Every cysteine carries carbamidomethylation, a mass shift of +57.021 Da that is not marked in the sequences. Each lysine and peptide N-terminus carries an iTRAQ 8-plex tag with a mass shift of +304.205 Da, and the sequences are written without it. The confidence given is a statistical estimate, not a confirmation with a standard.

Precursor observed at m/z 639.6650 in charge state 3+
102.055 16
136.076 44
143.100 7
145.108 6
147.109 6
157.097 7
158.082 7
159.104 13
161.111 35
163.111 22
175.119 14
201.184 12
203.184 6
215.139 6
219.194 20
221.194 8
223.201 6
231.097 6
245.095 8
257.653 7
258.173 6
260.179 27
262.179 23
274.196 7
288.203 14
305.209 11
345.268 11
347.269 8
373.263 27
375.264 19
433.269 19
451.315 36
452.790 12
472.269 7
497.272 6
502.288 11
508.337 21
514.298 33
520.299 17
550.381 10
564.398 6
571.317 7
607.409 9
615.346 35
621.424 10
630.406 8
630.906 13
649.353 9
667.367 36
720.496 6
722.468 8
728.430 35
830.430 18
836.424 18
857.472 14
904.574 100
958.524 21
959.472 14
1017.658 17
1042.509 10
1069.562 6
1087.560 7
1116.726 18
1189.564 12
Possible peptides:
  QSFYETEITPEIR (firm, 99%)
Modifications: only the fixed ones
Formula: C79[13C]7H133N20[15N]O28
Error: -5.3 ppm
Backbone bonds with an ion: 11 of 12
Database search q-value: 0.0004
Precursor neutral mass: 1915.973 Da
Annotation:
102.055,E immonium
136.076,Y immonium
175.119,y1
257.653,y4²⁺
288.203,y2
433.269,b1
497.272,y4-NH3
502.288,b2-H2O
514.298,y4
520.299,b2
615.346,y5
649.353,b3-H2O
667.367,b3
728.430,y6
830.430,b4
857.472,y7
958.524,y8
959.472,b5
1042.509,b6-H2O
1069.562,y9-H2O
1087.560,y9
1189.564,b7

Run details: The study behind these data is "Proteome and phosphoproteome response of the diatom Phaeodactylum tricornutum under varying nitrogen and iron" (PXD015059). This sample is of Phaeodactylum tricornutum origin. The peptides come from proteins digested with trypsin. The measurements were made on LTQ Orbitrap Velos.